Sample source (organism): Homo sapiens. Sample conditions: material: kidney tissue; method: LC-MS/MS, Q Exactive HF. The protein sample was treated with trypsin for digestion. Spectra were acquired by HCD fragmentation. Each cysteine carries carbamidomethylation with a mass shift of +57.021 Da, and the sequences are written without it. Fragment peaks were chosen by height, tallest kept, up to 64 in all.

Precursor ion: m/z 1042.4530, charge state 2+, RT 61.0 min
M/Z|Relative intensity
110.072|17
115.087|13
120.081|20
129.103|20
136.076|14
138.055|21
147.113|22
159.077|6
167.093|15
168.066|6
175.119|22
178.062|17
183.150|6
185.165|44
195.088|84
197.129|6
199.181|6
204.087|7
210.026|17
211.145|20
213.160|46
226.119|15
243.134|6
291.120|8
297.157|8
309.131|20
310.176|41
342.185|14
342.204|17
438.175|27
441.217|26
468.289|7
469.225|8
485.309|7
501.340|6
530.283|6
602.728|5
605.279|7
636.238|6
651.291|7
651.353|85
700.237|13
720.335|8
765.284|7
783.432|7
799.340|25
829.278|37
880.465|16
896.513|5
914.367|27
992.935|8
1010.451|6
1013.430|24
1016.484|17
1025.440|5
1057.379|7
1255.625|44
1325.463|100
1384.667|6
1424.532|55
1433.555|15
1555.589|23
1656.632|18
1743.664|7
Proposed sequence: GHNEM[Oxidation]DEPMFTQPLMYK 0.99
Molecular formula: C90H134N22O29S3; Backbone bonds with an ion: 11 of 16
What each peak is: {"imm(H)": 110.072, "imm(F)": 120.081, "y1-H2O": 129.103, "imm(Y)": 136.076, "y1": 147.113, "a2": 167.093, "int(PL-CO)": 183.150, "b2": 195.088, "int(PL)": 211.145, "int(QP)": 226.119, "b3-H2O": 291.120, "b3": 309.131, "y2": 310.176, "int(PLM)": 342.185, "b4": 438.175, "y3": 441.217, "b10(2+)": 602.728, "int(PMFTQ)": 605.279, "b6-CH4SO": 636.238, "y5": 651.353, "b6": 700.237, "b7-CH4SO": 765.284, "b7": 829.278, "y7": 880.465, "precursor-CH4SO(2+)": 1010.451, "b9": 1057.379, "y10": 1255.625, "y11": 1384.667, "b12": 1433.555}